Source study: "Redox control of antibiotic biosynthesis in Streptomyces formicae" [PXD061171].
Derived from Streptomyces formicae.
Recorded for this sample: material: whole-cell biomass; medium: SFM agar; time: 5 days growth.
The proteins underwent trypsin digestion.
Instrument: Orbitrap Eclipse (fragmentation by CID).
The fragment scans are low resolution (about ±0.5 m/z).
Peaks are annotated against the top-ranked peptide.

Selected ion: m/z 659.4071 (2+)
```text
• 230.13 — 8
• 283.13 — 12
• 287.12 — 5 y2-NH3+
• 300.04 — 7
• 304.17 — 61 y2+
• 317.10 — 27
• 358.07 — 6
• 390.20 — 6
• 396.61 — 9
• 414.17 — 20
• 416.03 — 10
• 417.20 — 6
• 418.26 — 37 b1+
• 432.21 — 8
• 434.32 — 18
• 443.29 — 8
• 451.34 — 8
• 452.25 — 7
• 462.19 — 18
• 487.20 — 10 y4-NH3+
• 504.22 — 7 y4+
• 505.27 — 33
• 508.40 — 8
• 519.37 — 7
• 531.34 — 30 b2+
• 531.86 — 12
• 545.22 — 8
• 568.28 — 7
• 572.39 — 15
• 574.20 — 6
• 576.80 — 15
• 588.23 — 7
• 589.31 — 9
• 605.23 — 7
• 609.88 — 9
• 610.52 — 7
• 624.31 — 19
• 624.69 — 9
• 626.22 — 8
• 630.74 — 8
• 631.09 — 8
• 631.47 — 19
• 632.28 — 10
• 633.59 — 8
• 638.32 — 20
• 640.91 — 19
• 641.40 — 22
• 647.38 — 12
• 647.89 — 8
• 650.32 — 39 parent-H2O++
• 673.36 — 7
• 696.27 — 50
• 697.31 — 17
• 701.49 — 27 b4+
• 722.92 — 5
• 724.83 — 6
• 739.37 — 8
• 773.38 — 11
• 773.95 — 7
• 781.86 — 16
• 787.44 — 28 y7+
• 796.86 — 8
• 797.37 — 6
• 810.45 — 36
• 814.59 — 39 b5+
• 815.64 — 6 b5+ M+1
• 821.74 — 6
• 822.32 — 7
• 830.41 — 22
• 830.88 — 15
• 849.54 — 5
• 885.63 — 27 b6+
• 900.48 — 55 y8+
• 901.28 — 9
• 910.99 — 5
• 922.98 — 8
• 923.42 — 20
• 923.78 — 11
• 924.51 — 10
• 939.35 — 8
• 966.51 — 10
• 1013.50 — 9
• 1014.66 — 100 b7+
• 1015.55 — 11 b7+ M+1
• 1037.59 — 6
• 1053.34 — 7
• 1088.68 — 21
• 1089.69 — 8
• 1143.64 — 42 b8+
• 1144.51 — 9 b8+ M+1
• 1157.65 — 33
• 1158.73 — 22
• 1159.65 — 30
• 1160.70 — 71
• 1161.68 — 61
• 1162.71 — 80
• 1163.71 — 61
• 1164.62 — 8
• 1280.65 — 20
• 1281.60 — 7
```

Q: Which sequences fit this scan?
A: [TMTpro]-LLGLIAEER
Confidence: near certain, 99%

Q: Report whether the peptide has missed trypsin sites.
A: It has none.